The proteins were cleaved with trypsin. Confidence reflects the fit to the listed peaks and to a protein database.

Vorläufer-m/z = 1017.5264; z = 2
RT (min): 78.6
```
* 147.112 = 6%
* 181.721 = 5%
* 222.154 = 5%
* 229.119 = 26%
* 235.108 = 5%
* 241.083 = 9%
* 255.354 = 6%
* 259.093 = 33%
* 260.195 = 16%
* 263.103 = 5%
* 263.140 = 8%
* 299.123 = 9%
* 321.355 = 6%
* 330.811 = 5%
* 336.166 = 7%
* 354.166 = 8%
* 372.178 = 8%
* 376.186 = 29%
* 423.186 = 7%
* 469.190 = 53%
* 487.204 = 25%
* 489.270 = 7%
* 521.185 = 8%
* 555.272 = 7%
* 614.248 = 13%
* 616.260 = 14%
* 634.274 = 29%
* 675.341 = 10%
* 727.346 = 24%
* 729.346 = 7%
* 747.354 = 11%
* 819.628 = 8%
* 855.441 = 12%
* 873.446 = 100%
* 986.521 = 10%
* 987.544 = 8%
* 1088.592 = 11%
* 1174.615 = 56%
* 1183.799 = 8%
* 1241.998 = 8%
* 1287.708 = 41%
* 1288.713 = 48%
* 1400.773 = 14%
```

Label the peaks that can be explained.
y1 +K at 147.112, y2 +L at 260.195, y5 +HYD at 675.341, y7 +PT at 873.446, y8 +I at 986.521, y10 +ST at 1174.615, y11 +I at 1287.708, y12 +I at 1400.773, b2 +EE at 259.093, b3 +L at 372.178, b4 +D at 487.204, b5 +F at 634.274, b6 +I at 747.354, y7-H2O at 855.441, b2-H2O at 241.083, b3-H2O at 354.166, b4-H2O at 469.190, b5-H2O at 616.260, b6-H2O at 729.346, internal-LD at 229.119, internal-DF-CO at 235.108, internal-DF at 263.103, internal-PTH at 336.166, internal-LDF at 376.186, internal-LDFI at 489.270, y11 iso1 at 1288.713

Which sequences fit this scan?
* EELDFIISTIPTHYDLK (0.99)

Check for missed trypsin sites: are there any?
No missed sites.

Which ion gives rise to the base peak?
The ion y7 gives the peak at m/z 873.446; it corresponds to the last 7 residues (PTHYDLK), charge 1+.